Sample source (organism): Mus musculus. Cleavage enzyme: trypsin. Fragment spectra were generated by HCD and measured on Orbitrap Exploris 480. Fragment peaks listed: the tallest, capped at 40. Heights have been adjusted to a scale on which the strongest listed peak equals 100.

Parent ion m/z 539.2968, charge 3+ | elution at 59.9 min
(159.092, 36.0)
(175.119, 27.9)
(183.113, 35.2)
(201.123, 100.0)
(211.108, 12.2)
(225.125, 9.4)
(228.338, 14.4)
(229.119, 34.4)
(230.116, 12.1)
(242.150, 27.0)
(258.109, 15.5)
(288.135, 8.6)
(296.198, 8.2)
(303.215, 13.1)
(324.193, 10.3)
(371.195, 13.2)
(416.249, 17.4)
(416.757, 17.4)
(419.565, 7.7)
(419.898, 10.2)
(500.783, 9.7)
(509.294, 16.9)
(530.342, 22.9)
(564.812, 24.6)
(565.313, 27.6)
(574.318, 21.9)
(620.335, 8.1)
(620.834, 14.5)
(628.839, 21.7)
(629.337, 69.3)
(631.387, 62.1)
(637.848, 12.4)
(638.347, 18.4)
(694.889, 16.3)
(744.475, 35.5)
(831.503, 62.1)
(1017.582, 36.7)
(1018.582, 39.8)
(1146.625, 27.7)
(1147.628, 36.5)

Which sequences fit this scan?
EVIQEWSLTNIKR
Certainty: 0.99

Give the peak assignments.
159.092: imm. W | 175.119: y1 | 201.123: a2 | 211.108: b2-H2O | 229.119: b2 | 242.150: int(IQ) | 258.109: int(QE) | 303.215: y2 | 324.193: b3-H2O | 371.195: int(IQE) | 416.249: y7++ | 500.783: y8-NH3++ | 509.294: y8++ | 530.342: y4 | 564.812: y9-H2O++ | 565.313: y9-H2O++ isotope | 628.839: y10-H2O++ | 629.337: y10-NH3++ | 631.387: y5 | 637.848: y10++ | 638.347: y10++ isotope | 744.475: y6 | 831.503: y7 | 1017.582: y8 | 1018.582: y8 isotope | 1146.625: y9 | 1147.628: y9 isotope